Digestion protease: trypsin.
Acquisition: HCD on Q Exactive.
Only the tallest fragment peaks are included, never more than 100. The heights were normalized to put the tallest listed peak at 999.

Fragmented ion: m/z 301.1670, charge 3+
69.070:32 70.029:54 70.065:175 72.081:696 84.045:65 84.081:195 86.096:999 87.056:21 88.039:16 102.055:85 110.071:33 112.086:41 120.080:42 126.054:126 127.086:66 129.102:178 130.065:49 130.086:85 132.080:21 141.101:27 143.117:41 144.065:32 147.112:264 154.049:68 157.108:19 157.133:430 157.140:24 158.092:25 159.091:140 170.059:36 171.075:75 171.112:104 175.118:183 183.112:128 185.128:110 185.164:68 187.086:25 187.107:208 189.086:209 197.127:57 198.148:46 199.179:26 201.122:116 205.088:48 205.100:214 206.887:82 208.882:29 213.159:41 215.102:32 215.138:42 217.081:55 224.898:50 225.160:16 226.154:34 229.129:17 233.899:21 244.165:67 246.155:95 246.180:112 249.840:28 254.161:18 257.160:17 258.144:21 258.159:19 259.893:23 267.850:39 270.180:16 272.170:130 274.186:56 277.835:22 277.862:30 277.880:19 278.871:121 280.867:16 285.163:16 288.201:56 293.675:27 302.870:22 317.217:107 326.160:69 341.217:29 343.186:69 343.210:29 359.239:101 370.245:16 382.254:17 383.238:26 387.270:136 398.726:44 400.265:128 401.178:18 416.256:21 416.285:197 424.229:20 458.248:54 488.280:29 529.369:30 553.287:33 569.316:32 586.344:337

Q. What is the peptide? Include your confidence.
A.
- SEVWRPK (99%)

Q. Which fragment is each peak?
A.
72.08,V immonium
586.34,y4
147.11,y1
189.09,a2
84.08,K-NH3 immonium
129.10,y1-H2O
70.07,P immonium
159.09,W immonium
400.27,y3
130.09,y1-NH3
102.06,E immonium
244.17,y2
84.05,E-H2O immonium
217.08,b2
398.73,y6-H2O^2+
112.09,R-NH3 immonium
226.15,y2-H2O
569.32,y4-NH3
343.21,y5^2+
293.68,y4^2+
383.24,y3-NH3
382.25,y3-H2O
285.16,y4-NH3^2+

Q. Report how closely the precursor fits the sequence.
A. Calc. m/z 301.1679, error -2.9 ppm.